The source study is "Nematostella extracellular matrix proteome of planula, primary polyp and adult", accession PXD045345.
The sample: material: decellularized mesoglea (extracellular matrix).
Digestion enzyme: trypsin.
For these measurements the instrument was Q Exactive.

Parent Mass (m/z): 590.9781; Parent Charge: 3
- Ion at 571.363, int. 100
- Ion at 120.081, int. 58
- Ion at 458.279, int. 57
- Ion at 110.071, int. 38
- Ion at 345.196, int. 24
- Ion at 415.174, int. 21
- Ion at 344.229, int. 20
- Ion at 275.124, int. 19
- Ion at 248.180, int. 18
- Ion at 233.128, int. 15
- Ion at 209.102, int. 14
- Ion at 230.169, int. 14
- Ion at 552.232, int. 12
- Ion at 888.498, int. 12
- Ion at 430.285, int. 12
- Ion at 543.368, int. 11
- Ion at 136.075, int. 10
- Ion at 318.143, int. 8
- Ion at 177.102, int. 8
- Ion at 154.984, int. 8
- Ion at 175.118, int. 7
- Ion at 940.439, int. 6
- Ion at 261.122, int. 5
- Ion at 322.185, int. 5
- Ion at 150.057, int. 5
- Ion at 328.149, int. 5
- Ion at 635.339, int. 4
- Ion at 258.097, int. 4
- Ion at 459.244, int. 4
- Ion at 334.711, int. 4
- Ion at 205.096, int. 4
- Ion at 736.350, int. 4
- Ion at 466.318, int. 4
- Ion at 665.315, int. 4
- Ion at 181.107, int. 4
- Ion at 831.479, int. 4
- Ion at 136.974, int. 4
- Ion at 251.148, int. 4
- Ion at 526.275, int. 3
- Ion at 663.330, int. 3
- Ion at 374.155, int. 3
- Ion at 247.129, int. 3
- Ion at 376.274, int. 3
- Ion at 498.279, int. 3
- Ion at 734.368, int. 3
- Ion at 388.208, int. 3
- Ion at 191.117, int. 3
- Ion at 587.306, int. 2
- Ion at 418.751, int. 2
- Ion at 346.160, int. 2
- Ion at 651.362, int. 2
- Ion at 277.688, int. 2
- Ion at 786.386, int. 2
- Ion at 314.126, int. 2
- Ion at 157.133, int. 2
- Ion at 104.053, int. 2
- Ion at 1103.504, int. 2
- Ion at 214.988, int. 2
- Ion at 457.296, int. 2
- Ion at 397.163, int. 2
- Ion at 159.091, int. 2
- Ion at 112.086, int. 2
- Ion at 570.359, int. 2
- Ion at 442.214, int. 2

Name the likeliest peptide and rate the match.
1. [+229.1629]-DLLPYGFAIHHAGM (99%)

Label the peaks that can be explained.
y1 = 150.057, y4 = 415.174, y5 = 552.232, y6 = 665.315, y7 = 736.350, y8^2 = 442.214, y9 = 940.439, y10 = 1103.504, b1 = 345.196, b2 = 458.279, b3 = 571.363, b5 = 831.479, b6 = 888.498, y4-H2O = 397.163, a2 = 430.285, a3 = 543.368, GF-CO internal = 177.102, HA-CO internal = 181.107, GF internal = 205.096, HA internal = 209.102, PY-CO internal = 233.128, HH-CO internal = 247.129, IH internal = 251.148, PY internal = 261.122, HH internal = 275.124, PYG internal = 318.143, AIH internal = 322.185, HHA internal = 346.160, IHH internal = 388.208, AIHH internal = 459.244, immonium M = 104.053, immonium H = 110.071, immonium F = 120.081, immonium Y = 136.075, intact tag = 230.169

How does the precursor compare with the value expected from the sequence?
Since the calculated m/z is 590.9781, the error works out to -0.1 ppm.

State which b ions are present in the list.
b1, b2, b3, b5 and b6.

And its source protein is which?
U5 small nuclear ribonucleoprotein 200 kDa helicase (NEMVEDRAFT_v1g158557, A7RH22), residues 776 to 789.

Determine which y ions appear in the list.
y1, y4, y5, y6, y7, y8, y9 and y10.